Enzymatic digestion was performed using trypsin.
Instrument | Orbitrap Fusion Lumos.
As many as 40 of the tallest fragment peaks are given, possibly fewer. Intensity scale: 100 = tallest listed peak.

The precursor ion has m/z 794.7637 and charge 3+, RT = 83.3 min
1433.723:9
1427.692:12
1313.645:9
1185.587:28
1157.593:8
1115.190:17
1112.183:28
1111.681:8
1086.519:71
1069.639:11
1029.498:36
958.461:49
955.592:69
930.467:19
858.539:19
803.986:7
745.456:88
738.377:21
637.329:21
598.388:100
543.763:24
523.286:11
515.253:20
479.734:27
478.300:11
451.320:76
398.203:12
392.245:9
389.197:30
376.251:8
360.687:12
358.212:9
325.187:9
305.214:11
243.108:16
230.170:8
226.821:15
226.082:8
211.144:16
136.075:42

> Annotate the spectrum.
136.075  Y immonium
211.144  PL internal
243.108  QN internal
305.214  whole tag
325.187  NPL internal
358.212  PLF internal
392.245  b1
451.320  y1
478.300  y5(2+)
523.286  b2
598.388  y2
637.329  b3
738.377  b4
745.456  y3
858.539  y4
930.467  a6
955.592  y5
958.461  b6
1029.498  b7
1069.639  y6
1086.519  b8
1157.593  a9
1185.587  b9
1313.645  b10
1427.692  b11

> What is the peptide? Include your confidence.
1) (tmtpro)-SMNTGYAGVQNPLFFK(tmtpro) 99%

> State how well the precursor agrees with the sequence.
The m/z calculates to 794.7639, so the error is -0.3 ppm.

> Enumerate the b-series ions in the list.
b1, b2, b3, b4, b6, b7, b8, b9, b10 and b11.

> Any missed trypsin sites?
It has none.

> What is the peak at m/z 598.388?
mz=598.388; ion=y2; description=the last 2 residues (FK), charge 1+